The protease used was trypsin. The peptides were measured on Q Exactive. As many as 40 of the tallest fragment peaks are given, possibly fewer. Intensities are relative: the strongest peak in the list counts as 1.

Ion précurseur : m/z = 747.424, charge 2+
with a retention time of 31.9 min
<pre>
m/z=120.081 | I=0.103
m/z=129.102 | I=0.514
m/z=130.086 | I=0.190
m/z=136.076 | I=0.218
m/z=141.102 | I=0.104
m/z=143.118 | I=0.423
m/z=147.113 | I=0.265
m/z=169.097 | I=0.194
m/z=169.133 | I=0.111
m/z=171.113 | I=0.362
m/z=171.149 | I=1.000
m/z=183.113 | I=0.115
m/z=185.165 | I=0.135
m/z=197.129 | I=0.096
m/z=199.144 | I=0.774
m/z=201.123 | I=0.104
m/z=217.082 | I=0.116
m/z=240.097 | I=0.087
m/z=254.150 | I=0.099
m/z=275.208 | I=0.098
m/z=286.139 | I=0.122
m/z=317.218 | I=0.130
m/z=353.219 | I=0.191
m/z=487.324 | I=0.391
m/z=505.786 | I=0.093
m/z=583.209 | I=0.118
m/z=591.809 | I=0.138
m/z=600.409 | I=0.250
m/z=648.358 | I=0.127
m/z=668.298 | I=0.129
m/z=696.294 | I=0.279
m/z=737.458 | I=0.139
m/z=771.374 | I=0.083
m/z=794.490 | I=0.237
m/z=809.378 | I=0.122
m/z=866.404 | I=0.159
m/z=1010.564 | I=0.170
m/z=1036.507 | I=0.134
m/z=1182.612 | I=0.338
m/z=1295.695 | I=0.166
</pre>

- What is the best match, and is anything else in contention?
  VVIGDSEGHIGLGIK, 90%

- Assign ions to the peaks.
  - y1, 147.113
- y3, 317.218
- y5, 487.324
- y6, 600.409
- y8, 794.490
- y10, 1010.564
- y10²⁺, 505.786
- y12, 1182.612
- y12²⁺, 591.809
- y13, 1295.695
- y13²⁺, 648.358
- b2, 199.144
- y1-H2O, 129.102
- y1-NH3, 130.086
- a2, 171.149
- internal IG-CO, 143.118
- internal IG, 171.113
- internal SE, 217.082
- internal IGD, 286.139